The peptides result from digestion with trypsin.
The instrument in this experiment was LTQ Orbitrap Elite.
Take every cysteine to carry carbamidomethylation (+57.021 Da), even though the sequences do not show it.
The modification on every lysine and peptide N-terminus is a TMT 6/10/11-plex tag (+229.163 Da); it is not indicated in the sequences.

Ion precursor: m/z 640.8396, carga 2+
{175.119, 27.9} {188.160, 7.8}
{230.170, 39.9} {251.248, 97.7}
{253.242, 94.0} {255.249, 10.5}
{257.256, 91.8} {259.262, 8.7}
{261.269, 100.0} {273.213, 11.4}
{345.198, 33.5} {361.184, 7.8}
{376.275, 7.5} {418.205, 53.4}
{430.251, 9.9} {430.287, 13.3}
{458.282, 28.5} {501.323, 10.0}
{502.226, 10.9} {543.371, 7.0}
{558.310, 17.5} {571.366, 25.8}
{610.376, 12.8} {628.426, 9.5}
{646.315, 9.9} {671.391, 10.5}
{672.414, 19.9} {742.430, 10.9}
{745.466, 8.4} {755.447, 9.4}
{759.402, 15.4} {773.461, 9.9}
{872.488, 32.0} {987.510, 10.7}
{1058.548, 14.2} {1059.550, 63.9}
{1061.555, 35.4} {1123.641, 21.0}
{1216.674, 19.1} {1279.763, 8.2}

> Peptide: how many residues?
9 amino acid residues.

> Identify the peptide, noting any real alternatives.
DLLTTM[Oxidation]GER, probability 0.99

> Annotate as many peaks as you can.
m/z 230.17: tag ion
m/z 345.20: b1
m/z 872.49: y8-CH4SO
m/z 458.28: b2
m/z 175.12: y1
m/z 571.37: b3
m/z 672.41: b4
m/z 759.40: y7-CH4SO
m/z 430.29: a2
m/z 646.32: y6-CH4SO
m/z 773.46: b5
m/z 755.45: b5-H2O
m/z 745.47: a5
m/z 361.18: y3
m/z 543.37: a3

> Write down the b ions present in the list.
b1, b2, b3, b4 and b5.

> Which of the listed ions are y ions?
y1 and y3.

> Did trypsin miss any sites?
None were missed.

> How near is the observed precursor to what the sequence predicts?
theoretical_mz=640.8395; error=+0.1 ppm.